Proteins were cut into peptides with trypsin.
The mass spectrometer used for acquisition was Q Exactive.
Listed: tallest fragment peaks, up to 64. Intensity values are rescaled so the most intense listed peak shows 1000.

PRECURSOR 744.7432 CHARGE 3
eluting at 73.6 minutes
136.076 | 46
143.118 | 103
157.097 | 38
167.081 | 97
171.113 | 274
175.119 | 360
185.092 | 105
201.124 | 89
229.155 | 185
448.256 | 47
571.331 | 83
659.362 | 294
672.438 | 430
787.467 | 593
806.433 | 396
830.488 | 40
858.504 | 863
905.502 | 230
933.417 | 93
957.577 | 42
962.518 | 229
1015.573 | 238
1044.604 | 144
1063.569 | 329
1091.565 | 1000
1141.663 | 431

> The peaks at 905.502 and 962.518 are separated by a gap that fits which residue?
Observed 57.016, residue mass 57.021, matched to glycine (G).

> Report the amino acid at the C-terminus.
Arginine, R.

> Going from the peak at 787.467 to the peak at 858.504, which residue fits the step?
The step is 71.037; alanine (A) has residue mass 71.037 and matches it.

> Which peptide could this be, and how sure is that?
- RFQQVFVGEPSVADTVAILR [secure]

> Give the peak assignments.
y1 = 175.119 | y6 = 672.438 | y7 = 787.467 | y8 = 858.504 | y9 = 957.577 | y10 = 1044.604 | y11 = 1141.663 | y11++ = 571.331 | b5 = 659.362 | b6 = 806.433 | b7 = 905.502 | b8 = 962.518 | b9 = 1091.565 | a9 = 1063.569 | internal VA-CO = 143.118 | internal VG = 157.097 | internal PS-H2O = 167.081 | internal VA = 171.113 | internal PS = 185.092 | internal TV = 201.124

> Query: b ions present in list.
b5, b6, b7, b8 and b9.

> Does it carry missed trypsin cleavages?
1, C-terminal to R1.